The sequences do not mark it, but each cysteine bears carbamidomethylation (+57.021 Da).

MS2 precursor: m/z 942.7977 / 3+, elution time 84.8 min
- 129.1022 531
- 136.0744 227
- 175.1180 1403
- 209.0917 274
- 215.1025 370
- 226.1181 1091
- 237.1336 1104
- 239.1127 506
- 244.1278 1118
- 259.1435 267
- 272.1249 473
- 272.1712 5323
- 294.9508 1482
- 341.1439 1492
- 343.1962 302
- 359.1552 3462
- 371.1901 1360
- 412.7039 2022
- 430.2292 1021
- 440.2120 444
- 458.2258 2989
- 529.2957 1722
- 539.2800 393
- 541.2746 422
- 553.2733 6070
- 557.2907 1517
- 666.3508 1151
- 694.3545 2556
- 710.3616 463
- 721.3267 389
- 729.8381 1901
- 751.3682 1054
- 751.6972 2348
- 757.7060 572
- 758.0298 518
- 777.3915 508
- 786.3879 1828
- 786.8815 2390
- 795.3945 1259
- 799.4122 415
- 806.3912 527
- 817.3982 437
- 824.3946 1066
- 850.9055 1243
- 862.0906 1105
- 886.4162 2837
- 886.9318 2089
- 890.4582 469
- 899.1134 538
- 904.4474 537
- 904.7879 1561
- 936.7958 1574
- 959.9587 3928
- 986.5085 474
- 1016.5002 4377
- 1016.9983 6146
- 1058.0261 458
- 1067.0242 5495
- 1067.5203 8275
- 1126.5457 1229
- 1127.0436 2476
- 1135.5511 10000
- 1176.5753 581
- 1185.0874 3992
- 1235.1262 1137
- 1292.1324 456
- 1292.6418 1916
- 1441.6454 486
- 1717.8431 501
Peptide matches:
1) DKDVVHTLFAEIGPFFADRDGGYTR (almost certain, 99%)
PTMs: none | Formula: C128H188N34O39 | Theoretical neutral mass: 2825.3773 Da | Mass error: -2.1 ppm | Intensity explained: 82% | Backbone bonds with an ion: 15 of 24 | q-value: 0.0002 | Protein's organism: Mycobacterium tuberculosis
Annotation: y20^2 1135.55, y19^2+i 1067.52, y18^2+i 1017.00, y5 553.27, y19^2 1067.02, y18^2 1016.50, y21^2 1185.09, y17^2 959.96, b3 359.16, b4 458.23, y16^2 886.42, b6 694.35, y20-NH3^2 1127.04, y14^2+i 786.88, y16^2+i 886.93, y7^2 412.70, y13^2 729.84, y14^2 786.39, a5 529.30, p-H2O^3 936.80, y24^3+i 904.79, b5 557.29, b3-H2O 341.14, y1 175.12, int. AEIG 371.19, b7 795.39, y15^2 850.91, a6 666.35, b2 244.13, int. VH 237.13, b2-H2O 226.12, y7 824.39, a4 430.23, y21-NH3^2 1176.58, y24^3 904.45, y7-H2O 806.39, b7-H2O 777.39, int. HT 239.11, y13-NH3 1441.65, b8-H2O 890.46, y19-H2O^2 1058.03, y23^2 1292.13, b4-H2O 440.21, b5-H2O 539.28, y13-NH3^2 721.33, int. DV 215.10, int. KDV 343.20, y2-NH3 259.14, immonium Y 136.07

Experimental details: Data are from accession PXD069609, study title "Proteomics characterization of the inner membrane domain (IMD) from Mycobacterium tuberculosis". The material is from Mycobacterium tuberculosis TBR27. Protease for the digest: trypsin. Recorded on Q Exactive.